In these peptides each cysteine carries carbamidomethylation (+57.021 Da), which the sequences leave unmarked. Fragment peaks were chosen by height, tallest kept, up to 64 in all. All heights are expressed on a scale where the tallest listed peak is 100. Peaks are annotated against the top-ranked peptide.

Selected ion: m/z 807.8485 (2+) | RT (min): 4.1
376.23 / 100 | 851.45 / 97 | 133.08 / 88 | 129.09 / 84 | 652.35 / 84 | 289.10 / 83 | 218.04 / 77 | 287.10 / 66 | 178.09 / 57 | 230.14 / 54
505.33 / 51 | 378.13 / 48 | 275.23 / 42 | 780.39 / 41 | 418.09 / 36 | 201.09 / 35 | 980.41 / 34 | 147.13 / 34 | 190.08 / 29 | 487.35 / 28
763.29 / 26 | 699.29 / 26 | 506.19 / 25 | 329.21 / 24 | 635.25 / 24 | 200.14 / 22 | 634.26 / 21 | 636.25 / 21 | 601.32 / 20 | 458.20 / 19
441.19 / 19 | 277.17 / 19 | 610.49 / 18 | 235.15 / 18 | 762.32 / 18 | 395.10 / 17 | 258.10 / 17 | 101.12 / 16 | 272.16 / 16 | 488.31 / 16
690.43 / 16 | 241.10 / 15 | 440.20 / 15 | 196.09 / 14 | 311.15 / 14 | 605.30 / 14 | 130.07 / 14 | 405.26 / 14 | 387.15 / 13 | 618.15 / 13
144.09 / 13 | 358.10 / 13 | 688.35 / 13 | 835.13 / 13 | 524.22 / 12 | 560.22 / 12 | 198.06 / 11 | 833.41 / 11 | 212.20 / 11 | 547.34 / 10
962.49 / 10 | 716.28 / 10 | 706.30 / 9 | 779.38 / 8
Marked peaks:
147.13,y1+ +K
275.23,y2+ +K
376.23,y3+ +T
505.33,y4+ +E
652.35,y5+ +F
780.39,y6+ +Q
851.45,y7+ +A
980.41,y8+ +E
699.29,y11++ +CQE
779.38,y12++ +C
218.04,b2+ +GC
378.13,b3+ +C
506.19,b4+ +Q
635.25,b5+ +E
835.13,b7+ +EA
129.09,y1-H2O+
833.41,y7-H2O+
962.49,y8-H2O+
200.14,b2-H2O+
618.15,b5-NH3+
190.08,a2+
Best candidate: GCCQEEAQFETKK
Certainty: 0.99
Modifications: only the fixed ones
Calculated monoisotopic mass: 1613.6814 Da
Backbone bonds with an ion: 12 of 12

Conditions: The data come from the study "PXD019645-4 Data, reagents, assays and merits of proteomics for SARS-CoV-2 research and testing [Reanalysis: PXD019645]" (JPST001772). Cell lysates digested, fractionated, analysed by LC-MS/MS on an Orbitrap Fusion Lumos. Enzyme: trypsin. Spectra from Orbitrap Fusion Lumos. The fragment scans are low resolution (about ±0.5 m/z).